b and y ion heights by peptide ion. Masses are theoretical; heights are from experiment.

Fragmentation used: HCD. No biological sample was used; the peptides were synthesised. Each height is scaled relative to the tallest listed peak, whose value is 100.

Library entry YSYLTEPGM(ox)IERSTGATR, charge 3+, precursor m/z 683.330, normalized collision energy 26
942.9597(16) y_17++
899.4436(30) y_16++
817.9120(47) y_15++
761.3699(100) y_14++
757.3403(2) b_6
748.4060(1) y_7
710.8461(31) y_13++
646.3248(71) y_12++
628.2977(2) b_5
597.7984(2) y_11++
527.2500(5) b_4
439.2279(1) y_8++
414.1660(13) b_3
251.1026(13) b_2
175.1190(1) y_1

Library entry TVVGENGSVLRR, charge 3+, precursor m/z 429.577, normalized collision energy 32
987.5330(1) y_9
930.5115(4) y_8
801.4689(1) y_7
687.4260(1) y_6
630.4045(1) y_5
593.3386(5) y_11++
543.8044(100) y_10++
494.2701(41) y_9++
486.2558(2) b_5
465.7594(4) y_8++
444.3041(1) y_3
401.2381(10) y_7++
344.2166(1) y_6++
300.1918(1) b_3
201.1234(16) b_2
175.1190(30) y_1

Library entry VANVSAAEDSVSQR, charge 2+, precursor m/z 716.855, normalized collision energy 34
1333.6343(3) y_13
1262.5972(7) y_12
1148.5542(15) y_11
1049.4858(100) y_10
962.4537(42) y_9
944.4319(1) b_10
891.4166(44) y_8
820.3795(22) y_7
691.3369(20) y_6
613.3304(1) b_7
576.3100(44) y_5
542.2933(1) b_6
489.2780(4) y_4
471.2562(1) b_5
390.2096(12) y_3
384.2242(5) b_4
303.1775(3) y_2
285.1557(56) b_3
175.1190(19) y_1
171.1128(22) b_2